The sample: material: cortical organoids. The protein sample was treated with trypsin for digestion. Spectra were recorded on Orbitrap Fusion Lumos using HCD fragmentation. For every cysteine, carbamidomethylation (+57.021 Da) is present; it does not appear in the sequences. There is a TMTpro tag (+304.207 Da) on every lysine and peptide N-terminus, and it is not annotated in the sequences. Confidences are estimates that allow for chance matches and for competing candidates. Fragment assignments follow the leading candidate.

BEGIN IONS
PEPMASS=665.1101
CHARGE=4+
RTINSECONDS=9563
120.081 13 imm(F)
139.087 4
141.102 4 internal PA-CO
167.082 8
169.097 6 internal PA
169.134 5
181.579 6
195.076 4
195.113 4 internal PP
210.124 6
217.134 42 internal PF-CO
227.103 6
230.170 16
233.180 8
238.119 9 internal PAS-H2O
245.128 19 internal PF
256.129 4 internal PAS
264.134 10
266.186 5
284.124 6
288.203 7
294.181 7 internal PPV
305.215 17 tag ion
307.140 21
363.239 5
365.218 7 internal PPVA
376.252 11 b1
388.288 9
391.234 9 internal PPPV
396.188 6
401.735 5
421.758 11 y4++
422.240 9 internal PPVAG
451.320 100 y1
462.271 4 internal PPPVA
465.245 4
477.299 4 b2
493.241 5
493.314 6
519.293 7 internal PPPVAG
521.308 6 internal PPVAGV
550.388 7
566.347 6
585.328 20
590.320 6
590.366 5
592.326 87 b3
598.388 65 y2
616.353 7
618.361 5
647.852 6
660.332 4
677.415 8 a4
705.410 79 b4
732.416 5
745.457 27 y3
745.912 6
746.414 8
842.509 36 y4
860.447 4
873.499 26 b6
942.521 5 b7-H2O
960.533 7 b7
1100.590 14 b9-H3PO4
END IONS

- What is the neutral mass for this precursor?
  The neutral mass is 2656.411 Da, from (m/z − 1.00728) × 4.

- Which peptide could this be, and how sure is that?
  {"ATDIPASAS(ph)PPPVAGVPFFK": "95%"}

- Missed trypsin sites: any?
  Zero missed sites.

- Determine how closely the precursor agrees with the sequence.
  Compared with the calculated m/z (665.1113), the error amounts to -1.9 ppm.

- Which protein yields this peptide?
  Zinc finger protein 687 (ZNF687, Q8N1G0), residues 245 to 264.